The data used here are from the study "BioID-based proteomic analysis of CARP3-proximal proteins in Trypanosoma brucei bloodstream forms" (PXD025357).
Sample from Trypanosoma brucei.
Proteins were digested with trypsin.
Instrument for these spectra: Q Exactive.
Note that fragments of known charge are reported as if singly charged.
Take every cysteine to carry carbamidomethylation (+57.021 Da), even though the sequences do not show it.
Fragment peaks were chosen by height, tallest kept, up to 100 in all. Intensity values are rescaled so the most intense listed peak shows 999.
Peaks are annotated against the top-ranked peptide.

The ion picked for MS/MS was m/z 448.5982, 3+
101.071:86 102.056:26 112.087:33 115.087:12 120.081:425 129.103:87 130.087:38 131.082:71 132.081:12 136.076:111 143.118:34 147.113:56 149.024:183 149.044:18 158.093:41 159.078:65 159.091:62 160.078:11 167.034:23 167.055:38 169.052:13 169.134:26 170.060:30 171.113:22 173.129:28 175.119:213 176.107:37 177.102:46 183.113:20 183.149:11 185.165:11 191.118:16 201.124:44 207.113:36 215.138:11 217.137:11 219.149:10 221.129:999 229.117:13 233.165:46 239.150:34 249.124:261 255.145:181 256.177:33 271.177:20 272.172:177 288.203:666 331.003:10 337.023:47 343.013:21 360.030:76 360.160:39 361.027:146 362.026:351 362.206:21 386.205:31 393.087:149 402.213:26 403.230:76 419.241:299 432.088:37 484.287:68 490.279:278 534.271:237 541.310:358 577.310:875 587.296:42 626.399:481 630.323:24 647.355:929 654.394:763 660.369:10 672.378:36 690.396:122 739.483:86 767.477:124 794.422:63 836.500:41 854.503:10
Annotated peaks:
- y1, 175.12
- y2, 272.17
- y3, 419.24
- y4, 490.28
- y5, 577.31
- y6, 690.40
- b2, 256.18
- b4, 484.29
- b5, 541.31
- b6, 654.39
- b7, 767.48
- b8, 854.50
- y1-NH3, 158.09
- y2-NH3, 255.15
- y3-NH3, 402.21
- y6-H2O, 672.38
- b2-NH3, 239.15
- b2-NH3^2+, 120.08
- b8-H2O, 836.50
- a6, 626.40
- a7, 739.48
- imm E, 102.06
- imm R-NH3, 112.09
Best hit: VRVEGLLSAFPR
Certainty: 0.99
Modified residues: none | Monoisotopic mass: 1342.7721 Da | Precursor mass error: +0.5 ppm | Matched intensity: 46% | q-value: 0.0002 | Source protein: Coatomer subunit delta (Tb08.5H5.420, Q57UJ7) | Position in protein: 27-38 | Protein's organism: Trypanosoma brucei | Stretches of unproven order: V1-R2, V3-E4